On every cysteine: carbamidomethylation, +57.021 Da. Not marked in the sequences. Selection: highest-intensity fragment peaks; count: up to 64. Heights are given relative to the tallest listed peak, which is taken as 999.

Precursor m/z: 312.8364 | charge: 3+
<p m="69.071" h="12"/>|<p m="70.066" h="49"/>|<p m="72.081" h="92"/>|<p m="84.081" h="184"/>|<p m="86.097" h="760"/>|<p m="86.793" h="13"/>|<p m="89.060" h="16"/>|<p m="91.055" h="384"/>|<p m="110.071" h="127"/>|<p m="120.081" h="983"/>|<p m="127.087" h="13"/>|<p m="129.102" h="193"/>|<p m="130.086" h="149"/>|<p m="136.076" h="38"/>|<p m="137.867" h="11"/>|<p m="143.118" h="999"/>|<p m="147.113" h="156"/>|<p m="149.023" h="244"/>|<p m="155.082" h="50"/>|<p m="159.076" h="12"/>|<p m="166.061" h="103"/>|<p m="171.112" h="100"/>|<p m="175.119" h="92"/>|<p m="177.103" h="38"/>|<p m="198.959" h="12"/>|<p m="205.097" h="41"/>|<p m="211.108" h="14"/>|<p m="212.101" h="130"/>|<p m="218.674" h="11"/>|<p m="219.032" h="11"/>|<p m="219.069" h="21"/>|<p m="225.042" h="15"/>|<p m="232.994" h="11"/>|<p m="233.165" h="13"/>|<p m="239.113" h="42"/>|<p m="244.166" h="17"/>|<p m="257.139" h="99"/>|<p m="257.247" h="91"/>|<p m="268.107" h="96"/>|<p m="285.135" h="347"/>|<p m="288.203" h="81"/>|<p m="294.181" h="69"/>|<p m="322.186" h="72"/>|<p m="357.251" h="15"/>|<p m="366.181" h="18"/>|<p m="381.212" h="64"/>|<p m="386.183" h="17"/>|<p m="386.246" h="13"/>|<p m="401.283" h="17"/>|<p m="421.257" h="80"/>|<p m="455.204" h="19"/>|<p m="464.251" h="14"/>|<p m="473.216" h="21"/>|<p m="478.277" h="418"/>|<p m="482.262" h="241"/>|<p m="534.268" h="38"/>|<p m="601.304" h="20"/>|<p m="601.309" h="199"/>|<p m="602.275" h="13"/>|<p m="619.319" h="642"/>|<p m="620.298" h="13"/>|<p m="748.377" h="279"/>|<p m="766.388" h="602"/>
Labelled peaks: 84.08 (K-NH3 immonium) | 86.10 (L/I immonium) | 110.07 (H immonium) | 120.08 (F immonium) | 129.10 (y1-H2O) | 130.09 (y1-NH3) | 143.12 (a2) | 147.11 (y1) | 171.11 (b2) | 239.11 (internal HT) | 257.14 (internal FH-CO) | 285.14 (internal FH) | 294.18 (y2) | 381.21 (y3) | 386.18 (internal FHT) | 464.25 (y4-H2O) | 473.22 (internal FHTS) | 482.26 (y4) | 601.31 (y5-H2O) | 619.32 (y5) | 748.38 (y6-H2O) | 766.39 (y6)
First choice: GLFHTSFK (prob. 99%)
Theoretical neutral mass: 935.4865 Da
Precursor mass error: +0.9 ppm
Bonds covered: 6 of 7
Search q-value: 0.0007
Measured neutral mass: 935.487 Da
Order not fixed by the main ion series: G1-L2

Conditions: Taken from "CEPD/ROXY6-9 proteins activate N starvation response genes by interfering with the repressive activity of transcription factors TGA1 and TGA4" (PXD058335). The sample was taken from Arabidopsis thaliana. Proximity labeling (TurboID) was used to identify proteins near the glutaredoxin-like protein ROXY9/CEPD in Arabidopsis roots, to understand how CEPDs activate nitrogen starvation response genes through TGA1/TGA4 transcription factors. Roots from UBQ10:HA2-TurboID-ROXY9 lines (cepd quadruple mutant background) and a UBQ10:HA2-TurboID control line, grown under full-nutrition or full-to-low nitrogen transfer regimes, were biotin-labeled in 4 independent experiments. Recorded for this sample: strain: Col-0; material: root; treatment: biotin 150 µM, 1 h; extract: streptavidin pull-down of biotinylated proteins. The proteins had been digested by trypsin. Spectra from Q Exactive HF. Fragment m/z values are singly charged equivalents where a charge could be assigned, and as recorded otherwise.